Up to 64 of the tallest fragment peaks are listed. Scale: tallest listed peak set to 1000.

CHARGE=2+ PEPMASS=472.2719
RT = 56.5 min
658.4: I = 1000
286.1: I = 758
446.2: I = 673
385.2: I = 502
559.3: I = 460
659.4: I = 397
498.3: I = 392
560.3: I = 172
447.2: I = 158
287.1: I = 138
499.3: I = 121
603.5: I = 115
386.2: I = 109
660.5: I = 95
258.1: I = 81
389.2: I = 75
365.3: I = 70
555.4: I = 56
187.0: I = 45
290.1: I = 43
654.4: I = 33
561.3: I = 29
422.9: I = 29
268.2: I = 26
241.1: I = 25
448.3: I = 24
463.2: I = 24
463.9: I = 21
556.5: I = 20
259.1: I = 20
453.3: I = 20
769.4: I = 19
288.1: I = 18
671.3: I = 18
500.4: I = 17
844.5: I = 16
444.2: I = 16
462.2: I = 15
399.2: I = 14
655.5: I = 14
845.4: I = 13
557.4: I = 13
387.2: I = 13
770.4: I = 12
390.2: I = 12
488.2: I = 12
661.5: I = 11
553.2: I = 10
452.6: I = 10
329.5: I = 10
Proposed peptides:
  VWVLGVDR, 0.50
  VWVIGVDR, 0.50
The sequence fits with Ile and with Leu.
Peak identities (first sequence): 290.1 -> y2, 389.2 -> y3, 446.2 -> y4, 559.3 -> y5, 658.4 -> y6, 422.9 -> y7++, 286.1 -> b2, 385.2 -> b3, 498.3 -> b4, 555.4 -> b5, 654.4 -> b6, 769.4 -> b7, 268.2 -> b2-H2O, 258.1 -> a2, 463.2 -> parent-H2O++, 386.2 -> b3 13C, 390.2 -> y3 13C, 447.2 -> y4 13C, 499.3 -> b4 13C, 556.5 -> b5 13C, 560.3 -> y5 13C, 655.5 -> b6 13C, 659.4 -> y6 13C, 770.4 -> b7 13C

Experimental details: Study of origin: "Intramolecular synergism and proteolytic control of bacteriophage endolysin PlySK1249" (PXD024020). The study covers Streptococcus agalactiae FSL S3-026 and Streptococcus dysgalactiae subsp. equisimilis SK1249. The proteins had been digested by trypsin. Fragment m/z values are accurate only to about 0.5.